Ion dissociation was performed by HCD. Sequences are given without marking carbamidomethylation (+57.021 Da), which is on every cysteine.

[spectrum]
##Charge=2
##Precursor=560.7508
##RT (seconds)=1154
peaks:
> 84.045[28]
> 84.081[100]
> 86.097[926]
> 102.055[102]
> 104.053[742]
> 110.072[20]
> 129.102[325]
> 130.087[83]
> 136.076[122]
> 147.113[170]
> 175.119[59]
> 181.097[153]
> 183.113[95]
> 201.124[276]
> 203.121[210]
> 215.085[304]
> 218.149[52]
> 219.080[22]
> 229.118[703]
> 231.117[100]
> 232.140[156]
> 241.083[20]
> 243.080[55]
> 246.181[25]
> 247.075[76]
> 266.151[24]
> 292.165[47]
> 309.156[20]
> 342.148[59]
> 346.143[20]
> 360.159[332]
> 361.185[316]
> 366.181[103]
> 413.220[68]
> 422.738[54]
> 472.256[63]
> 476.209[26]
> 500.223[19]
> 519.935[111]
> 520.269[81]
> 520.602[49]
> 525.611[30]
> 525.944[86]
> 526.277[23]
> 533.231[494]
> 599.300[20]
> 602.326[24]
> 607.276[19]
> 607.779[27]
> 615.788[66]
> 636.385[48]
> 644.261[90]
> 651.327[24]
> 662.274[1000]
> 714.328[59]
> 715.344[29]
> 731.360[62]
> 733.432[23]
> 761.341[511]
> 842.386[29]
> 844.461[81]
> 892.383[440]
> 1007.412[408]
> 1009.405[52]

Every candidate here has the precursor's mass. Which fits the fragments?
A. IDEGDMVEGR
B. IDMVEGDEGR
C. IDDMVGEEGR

Candidate B. b and y ion matches: 6 for A, 11 for B and 6 for C.

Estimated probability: 0.99
Ion assignments: 175.119 y1; 232.140 y2; 361.185 y3; 476.209 y4; 533.231 y5; 662.274 y6; 761.341 y7; 892.383 y8; 1007.412 y9; 229.118 b2; 360.159 b3; 644.261 y6-H2O; 342.148 b3-H2O; 201.124 a2; 203.121 internal MV-CO; 219.080 internal DM-CO; 231.117 internal MV; 247.075 internal DM; 346.143 internal DMV; 84.045 E-H2O immonium; 86.097 L/I immonium; 102.055 E immonium; 104.053 M immonium